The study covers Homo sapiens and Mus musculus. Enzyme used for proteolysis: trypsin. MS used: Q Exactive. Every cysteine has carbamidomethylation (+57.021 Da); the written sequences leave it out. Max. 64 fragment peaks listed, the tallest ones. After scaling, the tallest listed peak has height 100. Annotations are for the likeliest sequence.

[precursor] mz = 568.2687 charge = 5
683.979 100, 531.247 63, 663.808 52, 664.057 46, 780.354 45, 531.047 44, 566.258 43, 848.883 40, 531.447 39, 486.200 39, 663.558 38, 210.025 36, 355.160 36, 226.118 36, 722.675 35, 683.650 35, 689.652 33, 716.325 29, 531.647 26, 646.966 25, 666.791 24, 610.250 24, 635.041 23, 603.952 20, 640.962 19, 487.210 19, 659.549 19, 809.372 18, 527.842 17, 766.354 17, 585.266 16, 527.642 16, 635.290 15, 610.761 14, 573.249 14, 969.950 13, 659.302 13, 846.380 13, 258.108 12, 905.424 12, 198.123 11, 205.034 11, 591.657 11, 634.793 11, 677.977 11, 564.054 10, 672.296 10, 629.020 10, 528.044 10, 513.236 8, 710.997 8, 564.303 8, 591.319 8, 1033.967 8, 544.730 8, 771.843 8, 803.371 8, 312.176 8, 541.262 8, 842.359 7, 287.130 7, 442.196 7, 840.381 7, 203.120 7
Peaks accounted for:
ion	m/z
y21^5 isotope	531.247
y12++	780.354
y21^5	531.047
y13+++	566.258
y13++	848.883
y21^5 2nd isotope	531.447
int. PQEM	486.200
int. PQE	355.160
y17+++	722.675
y16+++	689.652
y11++	716.325
y21^5 3rd isotope	531.647
y15+++	646.966
y10++	666.791
y9++	610.250
y14+++	603.952
y7++	487.210
y19+++	809.372
y18+++	766.354
int. PQEMV	585.266
y4+	573.249
y15++	969.950
y14++	905.424
b6+	672.296
y16++	1033.967
y8++	544.730
y12-NH3++	771.843
y2+	312.176
b5+	541.262
y4++	287.130
Sequence: VSPQEMVQEIHQVLMDREDTCHR (almost certain, 99%)
Calculated mass: 2836.3055 Da | Mass error: +0.6 ppm | Bonds covered: 16 of 22 | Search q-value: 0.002 | Observed mass: 2836.307 Da | Peptide ends: one end was not made by the enzyme